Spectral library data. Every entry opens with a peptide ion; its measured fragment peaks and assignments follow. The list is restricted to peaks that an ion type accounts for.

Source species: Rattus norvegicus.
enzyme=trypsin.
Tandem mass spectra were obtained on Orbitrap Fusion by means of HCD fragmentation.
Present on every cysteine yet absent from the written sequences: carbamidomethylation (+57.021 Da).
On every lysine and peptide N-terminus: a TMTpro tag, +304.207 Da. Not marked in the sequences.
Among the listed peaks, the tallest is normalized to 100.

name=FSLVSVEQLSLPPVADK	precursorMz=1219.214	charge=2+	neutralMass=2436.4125
ProductMz,Relative (%),ion
240.098,2,internal EQ-18
258.108,2,internal EQ
294.181,3,internal PPV
305.214,12,tag ion
365.218,4,internal PPVA
383.192,2,internal PVAD
424.288,5,a_1
451.320,39,y_1
452.282,20,b_1
480.245,10,internal PPVAD
511.320,2,a_2
521.304,2,b_2-18
539.314,18,b_2
566.346,12,y_2
624.404,8,a_3
634.388,6,b_3-18
637.383,19,y_3
652.398,30,b_3
723.472,5,a_4
736.453,2,y_4
751.467,34,b_4
820.488,8,b_5-18
833.504,14,y_5
838.499,19,b_5
909.572,3,a_6
912.547,5,y_6-18
919.556,11,b_6-18
930.557,100,y_6
937.567,9,b_6
1038.616,2,a_7
1043.641,6,y_7
1066.609,15,b_7
1130.673,5,y_8
1166.673,2,a_8
1194.667,14,b_8
1243.755,3,y_9
1307.750,9,b_9
1376.772,7,b_10-18
1394.784,7,b_10
1489.858,4,b_11-18
1507.870,2,b_11
//
Match confidence: 99%

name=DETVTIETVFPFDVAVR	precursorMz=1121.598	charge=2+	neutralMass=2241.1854
ProductMz,Relative (%),ion
120.081,4,F immonium
158.092,4,y_1-17
171.113,4,internal VA
175.119,31,y_1
257.161,8,y_2-17
305.214,19,tag ion
328.198,3,y_3-17
345.224,7,y_3
360.155,20,internal PFD
420.241,37,b_1
444.293,100,y_4
459.223,8,internal PFDV
507.223,3,internal FPFD
521.289,7,a_2
542.293,4,y_5-17
549.284,23,b_2
559.319,5,y_5
622.335,6,a_3
650.331,31,b_3
721.404,11,a_4
731.389,3,b_4-18
749.399,30,b_4
803.440,23,y_7
832.436,13,b_5-18
850.446,22,b_5
945.521,8,b_6-18
950.508,18,y_8
963.530,7,b_6
1049.576,4,y_9
1092.574,12,b_7
1112.591,8,precursor-18^2
1150.623,18,y_10
1175.610,12,b_8-18
1193.620,7,b_8
1274.677,7,b_9-18
1279.665,16,y_11
1292.684,5,b_9
1392.748,7,y_12
1439.758,3,b_10
1493.795,14,y_13
1592.867,5,y_14
1693.915,5,y_15
1822.954,7,y_16
//
Match confidence: 99%

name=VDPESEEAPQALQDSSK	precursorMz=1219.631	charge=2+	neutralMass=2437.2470
ProductMz,Relative (%),ion
226.119,5,internal PQ
297.156,7,internal APQ
305.214,17,tag ion
314.134,2,internal PES
342.130,2,internal DPE
368.192,2,internal APQA
376.288,15,a_1
404.283,27,b_1
410.240,3,internal PQAL
443.176,2,internal PESE
451.319,16,y_1
519.309,100,b_2
538.298,2,internal PQALQ
538.352,10,y_2
572.220,2,internal PESEE
607.373,2,y_3-18
625.383,27,y_3
643.256,5,internal PESEEA
653.325,3,internal PQALQD
740.410,15,y_4
745.404,8,b_4
804.440,2,a_5
832.436,2,b_5
851.442,3,y_5-17
868.469,13,y_5
933.486,2,a_6
961.479,7,b_6
981.552,8,y_6
1052.590,8,y_7
1090.521,11,b_7
1091.525,12,b_7 M+1
1133.561,4,a_8
1161.557,12,b_8
1162.561,14,b_8 M+1
1180.649,2,y_8
1277.699,15,y_9
1278.703,18,y_9 M+1
1348.736,2,y_10
1386.672,2,b_10
1902.920,2,y_15-17
1919.949,2,y_15
//
Match confidence: 99%

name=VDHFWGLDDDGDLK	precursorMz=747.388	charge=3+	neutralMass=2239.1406
ProductMz,Relative (%),ion
120.081,41,F immonium
159.092,29,W immonium
244.108,7,internal WG
253.092,4,internal DH
305.214,31,tag ion
328.688,100,b_3^2
376.287,5,a_1
391.176,6,internal FWG
402.222,25,b_4^2
404.283,14,b_1
451.320,63,y_1
495.261,4,b_5^2
514.767,5,b_6-18^2
519.310,91,b_2
523.772,48,b_6^2
564.404,34,y_2
628.373,13,a_3
656.368,63,b_3
679.430,7,y_3
736.452,17,y_4
775.442,11,a_4
784.379,23,y_11-17^2
803.437,8,b_4
851.479,9,y_5
966.505,6,y_6
1081.532,10,y_7
1251.638,8,y_9
//
Match confidence: 99%

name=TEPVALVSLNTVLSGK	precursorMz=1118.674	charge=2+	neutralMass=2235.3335
ProductMz,Relative (%),ion
169.133,5,internal PV-28
197.128,5,internal PV
268.165,11,internal PVA
305.214,47,tag ion
378.267,8,a_1
381.249,11,internal PVAL
406.262,47,b_1
451.320,51,y_1
480.318,7,internal PVALV
507.310,21,a_2
508.341,50,y_2
517.294,9,b_2-18
535.305,100,b_2
595.373,64,y_3
632.357,15,b_3
703.431,19,a_4
708.457,42,y_4
731.426,50,b_4
789.515,5,y_5-18
802.463,64,b_5
807.526,14,y_5
887.552,5,a_6
908.573,12,y_6
915.547,39,b_6
1014.615,28,b_7
1022.617,15,y_7
1083.636,7,b_8-18
1101.648,11,b_8
1135.701,7,y_8
1136.704,7,y_8 M+1
1222.733,16,y_9
1223.735,17,y_9 M+1
1321.802,6,y_10
1322.803,8,y_10 M+1
1434.888,4,y_11
1435.888,6,y_11 M+1
//
Match confidence: 99%

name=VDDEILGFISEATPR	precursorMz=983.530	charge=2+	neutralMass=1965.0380
ProductMz,Relative (%),ion
120.081,38,F immonium
175.119,100,y_1
255.145,49,y_2-17
272.172,42,y_2
305.214,91,tag ion
376.288,43,a_1
404.283,65,b_1
444.256,54,y_4
519.310,41,b_2
634.336,65,b_3
763.378,65,b_4
876.461,42,b_5
975.020,35,precursor-17^2
977.506,37,y_9
978.508,38,y_9 M+1
1046.566,23,b_7
1090.589,26,y_10
1091.588,33,y_10 M+1
1332.711,33,y_12
//
Match confidence: 99%